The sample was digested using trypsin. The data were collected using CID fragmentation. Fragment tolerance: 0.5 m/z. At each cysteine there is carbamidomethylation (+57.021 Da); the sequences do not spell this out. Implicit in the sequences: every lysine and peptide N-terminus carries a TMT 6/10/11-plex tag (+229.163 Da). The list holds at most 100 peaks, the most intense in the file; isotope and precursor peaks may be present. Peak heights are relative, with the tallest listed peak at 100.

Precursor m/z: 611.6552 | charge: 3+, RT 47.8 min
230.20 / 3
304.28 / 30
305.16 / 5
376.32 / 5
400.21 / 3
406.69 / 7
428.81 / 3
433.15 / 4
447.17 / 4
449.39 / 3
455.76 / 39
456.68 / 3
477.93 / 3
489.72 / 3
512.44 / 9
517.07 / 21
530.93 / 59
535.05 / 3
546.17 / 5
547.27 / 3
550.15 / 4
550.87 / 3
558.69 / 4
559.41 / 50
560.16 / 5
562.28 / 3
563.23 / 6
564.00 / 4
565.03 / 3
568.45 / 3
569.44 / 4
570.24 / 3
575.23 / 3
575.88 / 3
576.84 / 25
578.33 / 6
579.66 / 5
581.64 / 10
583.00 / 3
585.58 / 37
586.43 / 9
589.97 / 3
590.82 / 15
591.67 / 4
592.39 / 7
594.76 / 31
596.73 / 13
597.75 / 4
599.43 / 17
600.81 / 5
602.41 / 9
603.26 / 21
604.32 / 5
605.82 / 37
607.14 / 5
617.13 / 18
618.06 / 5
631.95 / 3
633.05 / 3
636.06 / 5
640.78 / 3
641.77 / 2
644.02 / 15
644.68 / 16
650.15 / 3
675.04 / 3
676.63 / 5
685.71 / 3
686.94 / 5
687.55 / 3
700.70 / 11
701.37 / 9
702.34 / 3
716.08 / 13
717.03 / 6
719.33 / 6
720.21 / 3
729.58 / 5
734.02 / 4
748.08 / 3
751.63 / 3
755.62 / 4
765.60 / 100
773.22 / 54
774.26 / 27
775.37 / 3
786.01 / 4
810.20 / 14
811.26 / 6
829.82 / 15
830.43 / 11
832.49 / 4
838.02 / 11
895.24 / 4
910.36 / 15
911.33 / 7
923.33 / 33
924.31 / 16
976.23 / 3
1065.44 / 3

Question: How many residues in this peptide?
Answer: Peptide length = 14 residues.

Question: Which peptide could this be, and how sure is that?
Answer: GIYSCIHGVAIEER
Chance of being right: 99%

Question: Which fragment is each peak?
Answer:
y5	617.13
y6 +V	716.08
y7 +G	773.22
y8 +H	910.36
y8^2	455.76
y8^3	304.28
y9^2 +I	512.44
b3 +GIY	563.23
b4 +S	650.15
b5 +C	810.20
b6 +I	923.33
b7^2 +H	530.93
b8^2 +G	559.41
b10^2 +VA	644.68
b11^2 +I	700.70
b12^2 +E	765.60
b13^2 +E	829.82
parent-H2O^3	605.82
y5 M+1	618.06
y6 M+1	717.03
y7 M+1	774.26
b5 M+1	811.26
y8 M+1	911.33
b6 M+1	924.31

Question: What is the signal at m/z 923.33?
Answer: Peak at m/z 923.33, assigned b6: the first 6 residues (GIYSCI), charge 1+.

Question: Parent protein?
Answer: Glutamate receptor ionotropic, NMDA 2B (Grin2b, Q01097), residues 867 to 880.